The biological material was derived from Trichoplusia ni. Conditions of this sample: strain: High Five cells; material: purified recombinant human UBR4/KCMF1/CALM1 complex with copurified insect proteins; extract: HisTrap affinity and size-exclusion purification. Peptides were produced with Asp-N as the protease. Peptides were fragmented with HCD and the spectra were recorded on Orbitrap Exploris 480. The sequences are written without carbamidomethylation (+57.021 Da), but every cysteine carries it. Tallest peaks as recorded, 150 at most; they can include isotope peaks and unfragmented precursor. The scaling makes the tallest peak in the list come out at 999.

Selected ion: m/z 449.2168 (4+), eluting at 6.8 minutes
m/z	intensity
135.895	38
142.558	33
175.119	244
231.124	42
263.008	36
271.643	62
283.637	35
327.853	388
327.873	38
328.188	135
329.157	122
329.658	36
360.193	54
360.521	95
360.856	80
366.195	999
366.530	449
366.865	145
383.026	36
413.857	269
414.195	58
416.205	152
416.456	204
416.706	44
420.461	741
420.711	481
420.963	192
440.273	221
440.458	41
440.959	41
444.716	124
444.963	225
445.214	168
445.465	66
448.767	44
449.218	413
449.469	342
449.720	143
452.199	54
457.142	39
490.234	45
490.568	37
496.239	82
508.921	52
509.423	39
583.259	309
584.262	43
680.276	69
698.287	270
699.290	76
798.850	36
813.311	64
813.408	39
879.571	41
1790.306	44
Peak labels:
* 175.119 = y(1)
* 440.273 = y(3)
* 327.853 = y(7)+++
* 366.195 = y(8)+++
* 420.461 = y(13)++++
* 583.259 = b(5)
* 698.287 = b(6)
* 813.311 = b(7)
* 413.857 = b(10)+++
* 452.199 = b(11)+++
* 680.276 = b(6)-H2O
* 444.716 = precursor-H2O++++
* 444.963 = precursor-NH3++++
* 449.218 = precursor++++
* 328.188 = y(7)+++ isotope
* 366.530 = y(8)+++ isotope
* 366.865 = y(8)+++ 2nd isotope
* 414.195 = b(10)+++ isotope
* 420.711 = y(13)++++ isotope
* 420.963 = y(13)++++ 2nd isotope
* 445.214 = precursor-NH3++++ isotope
* 445.465 = precursor-NH3++++ 2nd isotope
* 449.469 = precursor++++ isotope
* 449.720 = precursor++++ 2nd isotope
* 584.262 = b(5) isotope
* 699.290 = b(6) isotope
Call: DHRSSDDRRNDKHR
Estimated confidence: 90%
Mods: none | Molecular formula: C68H112N32O26 | Monoisotopic mass: 1792.8426 Da | Mass error: -2.5 ppm | Source protein: Uncharacterized protein LOC113496134 (LOC113496134, A0A7E5VRY9) | Species: Trichoplusia ni | Measured neutral mass: 1792.838 Da